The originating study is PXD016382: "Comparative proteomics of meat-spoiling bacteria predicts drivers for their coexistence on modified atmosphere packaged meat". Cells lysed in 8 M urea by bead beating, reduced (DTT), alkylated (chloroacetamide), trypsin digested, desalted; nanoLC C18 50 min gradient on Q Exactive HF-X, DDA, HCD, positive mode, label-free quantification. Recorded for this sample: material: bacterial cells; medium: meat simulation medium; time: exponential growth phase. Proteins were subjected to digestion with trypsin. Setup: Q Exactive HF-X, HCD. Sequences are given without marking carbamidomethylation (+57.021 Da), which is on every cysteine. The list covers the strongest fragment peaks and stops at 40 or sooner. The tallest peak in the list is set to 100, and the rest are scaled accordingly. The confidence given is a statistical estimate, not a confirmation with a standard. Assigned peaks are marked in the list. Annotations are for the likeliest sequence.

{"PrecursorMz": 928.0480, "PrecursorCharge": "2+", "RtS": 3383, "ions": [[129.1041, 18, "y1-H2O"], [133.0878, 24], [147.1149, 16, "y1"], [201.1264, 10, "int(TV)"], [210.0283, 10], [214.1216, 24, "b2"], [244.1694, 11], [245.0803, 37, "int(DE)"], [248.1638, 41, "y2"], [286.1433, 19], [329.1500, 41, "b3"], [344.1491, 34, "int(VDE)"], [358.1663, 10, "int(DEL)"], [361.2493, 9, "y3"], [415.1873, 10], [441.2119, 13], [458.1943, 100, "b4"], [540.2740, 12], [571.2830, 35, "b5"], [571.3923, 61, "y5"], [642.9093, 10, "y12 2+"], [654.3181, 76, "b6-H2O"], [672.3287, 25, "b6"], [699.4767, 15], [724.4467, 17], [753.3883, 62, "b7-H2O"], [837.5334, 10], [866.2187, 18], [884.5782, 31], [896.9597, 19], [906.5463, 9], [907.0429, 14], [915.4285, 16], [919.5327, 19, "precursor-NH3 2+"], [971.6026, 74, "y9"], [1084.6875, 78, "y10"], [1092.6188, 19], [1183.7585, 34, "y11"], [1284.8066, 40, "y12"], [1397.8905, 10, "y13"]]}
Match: (+43.01)-AVDELTVISGQKPLITK (confidence 90%)
PTMs: carbamylation on the N-terminus
Calculated monoisotopic mass: 1854.0462 Da
Error: +19.0 ppm
Explained intensity: 77%
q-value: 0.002
Organism: Carnobacterium divergens
Order not fixed by the main ion series: A1-V2, S9-K12, P13-L14